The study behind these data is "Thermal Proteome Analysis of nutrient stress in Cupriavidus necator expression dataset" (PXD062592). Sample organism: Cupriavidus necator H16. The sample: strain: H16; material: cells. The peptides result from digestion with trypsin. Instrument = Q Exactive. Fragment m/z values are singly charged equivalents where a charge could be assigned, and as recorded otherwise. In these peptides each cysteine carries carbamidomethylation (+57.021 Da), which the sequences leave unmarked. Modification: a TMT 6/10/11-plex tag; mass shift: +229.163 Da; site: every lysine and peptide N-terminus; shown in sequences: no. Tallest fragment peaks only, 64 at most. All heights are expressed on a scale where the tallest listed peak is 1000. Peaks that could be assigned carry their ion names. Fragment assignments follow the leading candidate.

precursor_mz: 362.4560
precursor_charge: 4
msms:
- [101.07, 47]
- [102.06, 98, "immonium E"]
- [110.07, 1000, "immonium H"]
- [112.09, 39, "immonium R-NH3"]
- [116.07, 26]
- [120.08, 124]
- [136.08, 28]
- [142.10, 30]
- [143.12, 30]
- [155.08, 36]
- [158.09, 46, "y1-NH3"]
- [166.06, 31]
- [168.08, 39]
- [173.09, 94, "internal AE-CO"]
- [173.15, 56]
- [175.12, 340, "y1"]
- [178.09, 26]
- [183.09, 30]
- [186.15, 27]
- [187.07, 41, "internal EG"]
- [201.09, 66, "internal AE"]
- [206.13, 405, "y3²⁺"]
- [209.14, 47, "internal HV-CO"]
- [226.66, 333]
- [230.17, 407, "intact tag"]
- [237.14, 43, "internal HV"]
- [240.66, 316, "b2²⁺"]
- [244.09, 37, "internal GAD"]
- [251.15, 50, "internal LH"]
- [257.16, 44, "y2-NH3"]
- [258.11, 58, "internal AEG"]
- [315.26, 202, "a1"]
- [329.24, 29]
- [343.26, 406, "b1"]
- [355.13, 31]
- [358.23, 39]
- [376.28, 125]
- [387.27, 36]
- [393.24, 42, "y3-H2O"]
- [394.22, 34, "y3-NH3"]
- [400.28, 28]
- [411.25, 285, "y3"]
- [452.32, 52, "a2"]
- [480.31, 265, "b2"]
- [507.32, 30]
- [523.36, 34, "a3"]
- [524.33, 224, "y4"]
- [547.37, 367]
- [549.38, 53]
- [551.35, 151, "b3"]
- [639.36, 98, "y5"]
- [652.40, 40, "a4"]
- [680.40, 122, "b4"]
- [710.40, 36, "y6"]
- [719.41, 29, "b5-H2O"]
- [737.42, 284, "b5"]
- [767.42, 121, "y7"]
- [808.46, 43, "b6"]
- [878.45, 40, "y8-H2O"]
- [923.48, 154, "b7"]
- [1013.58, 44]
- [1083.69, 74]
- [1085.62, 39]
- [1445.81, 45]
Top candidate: IHAEGADLHVR
How sure: 0.99
PTMs: only the fixed ones
Molecular formula: C60[13C]4H104N19[15N]O18
Theoretical neutral mass: 1445.7942 Da
Bonds covered: 9 of 10
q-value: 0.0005
From protein: Alpha/beta fold hydrolase (H16_A0147, Q0KFC2)
Location: 13-23